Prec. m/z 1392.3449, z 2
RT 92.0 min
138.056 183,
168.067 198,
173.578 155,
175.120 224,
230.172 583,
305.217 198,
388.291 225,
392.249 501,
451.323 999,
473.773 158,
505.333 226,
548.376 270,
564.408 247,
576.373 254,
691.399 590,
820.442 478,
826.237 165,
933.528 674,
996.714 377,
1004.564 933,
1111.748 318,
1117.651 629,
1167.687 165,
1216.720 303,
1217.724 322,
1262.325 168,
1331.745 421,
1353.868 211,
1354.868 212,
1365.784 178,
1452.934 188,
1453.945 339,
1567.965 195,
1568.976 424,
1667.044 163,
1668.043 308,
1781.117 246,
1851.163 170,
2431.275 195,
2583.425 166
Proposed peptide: (tmtpro)-SLADELALVDVLEDK(tmtpro)LK(tmtpro)
Confidence: 0.99
Cleavages seen: 15 of 16
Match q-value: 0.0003
Source protein: L-lactate dehydrogenase B chain (Ldhb, P16125)
Residues: 44-60
Protein's organism: Mus musculus
Peaks accounted for: 451.323 = y1 | 1004.564 = b7 | 933.528 = b6 | 1117.651 = b8 | 691.399 = b4 | 392.249 = b1 | 820.442 = b5 | 1331.745 = b10 | 996.714 = y3 | 1217.724 = b9 M+1 | 1111.748 = y4 | 1668.043 = y9 M+1 | 1216.720 = b9 | 548.376 = a3 | 576.373 = b3 | 564.408 = y2 | 505.333 = b2 | 1354.868 = y6 M+1 | 1353.868 = y6 | 305.217 = whole tag | 1567.965 = y8 | 1452.934 = y7 | 1851.163 = y11 | 1667.044 = y9

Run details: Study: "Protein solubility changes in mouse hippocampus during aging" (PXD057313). Sample from Mus musculus. Sample details: run type: fraction series; material: hippocampus; fraction: 1. The digesting enzyme was trypsin. Instrument and fragmentation method: Orbitrap Exploris 480, HCD.